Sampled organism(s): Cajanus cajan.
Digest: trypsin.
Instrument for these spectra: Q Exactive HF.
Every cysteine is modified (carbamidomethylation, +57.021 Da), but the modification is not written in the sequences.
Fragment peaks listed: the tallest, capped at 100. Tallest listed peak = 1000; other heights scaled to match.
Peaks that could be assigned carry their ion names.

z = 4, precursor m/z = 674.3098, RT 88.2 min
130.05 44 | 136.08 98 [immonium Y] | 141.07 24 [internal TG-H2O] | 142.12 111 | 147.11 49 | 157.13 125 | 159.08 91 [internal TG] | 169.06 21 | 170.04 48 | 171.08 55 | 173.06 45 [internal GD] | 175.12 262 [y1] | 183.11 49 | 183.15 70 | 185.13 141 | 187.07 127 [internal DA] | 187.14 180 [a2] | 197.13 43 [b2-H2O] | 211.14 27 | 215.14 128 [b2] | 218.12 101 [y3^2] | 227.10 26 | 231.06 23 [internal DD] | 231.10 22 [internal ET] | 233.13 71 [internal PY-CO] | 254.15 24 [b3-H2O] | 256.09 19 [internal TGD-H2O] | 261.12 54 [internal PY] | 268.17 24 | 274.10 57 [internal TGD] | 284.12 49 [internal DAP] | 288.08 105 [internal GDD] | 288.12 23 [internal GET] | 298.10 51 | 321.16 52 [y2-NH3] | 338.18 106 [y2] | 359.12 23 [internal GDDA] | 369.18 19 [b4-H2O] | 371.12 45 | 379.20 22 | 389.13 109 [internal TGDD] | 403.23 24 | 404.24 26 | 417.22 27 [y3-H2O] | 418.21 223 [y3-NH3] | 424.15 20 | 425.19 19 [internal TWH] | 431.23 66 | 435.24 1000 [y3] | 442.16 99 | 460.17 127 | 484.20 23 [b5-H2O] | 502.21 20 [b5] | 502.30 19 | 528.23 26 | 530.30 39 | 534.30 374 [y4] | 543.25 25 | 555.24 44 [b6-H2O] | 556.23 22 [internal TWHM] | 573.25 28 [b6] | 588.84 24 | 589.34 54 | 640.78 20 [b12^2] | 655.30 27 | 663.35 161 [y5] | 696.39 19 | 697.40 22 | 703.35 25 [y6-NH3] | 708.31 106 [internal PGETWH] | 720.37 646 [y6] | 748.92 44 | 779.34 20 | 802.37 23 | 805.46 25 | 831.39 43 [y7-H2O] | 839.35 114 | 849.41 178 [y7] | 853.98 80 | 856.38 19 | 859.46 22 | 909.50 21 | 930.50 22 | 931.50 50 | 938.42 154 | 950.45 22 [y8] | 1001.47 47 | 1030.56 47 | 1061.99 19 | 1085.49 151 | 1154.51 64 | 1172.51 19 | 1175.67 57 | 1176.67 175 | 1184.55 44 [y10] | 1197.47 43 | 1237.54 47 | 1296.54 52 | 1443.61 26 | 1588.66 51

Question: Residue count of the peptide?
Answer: Peptide length = 24 residues.

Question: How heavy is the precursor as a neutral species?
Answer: Evaluating 4 × (m/z − 1.00728) gives 2693.210 Da.

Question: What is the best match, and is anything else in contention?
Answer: ITGDDAPGETWHMVFSTEGEVPYR 0.99

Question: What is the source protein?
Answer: Ferredoxin--NADP reductase, chloroplastic (KK1_013115, A0A151TIC0), residues 96 to 119; number of other genes with the same peptide: 1.

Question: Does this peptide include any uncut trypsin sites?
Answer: No, none.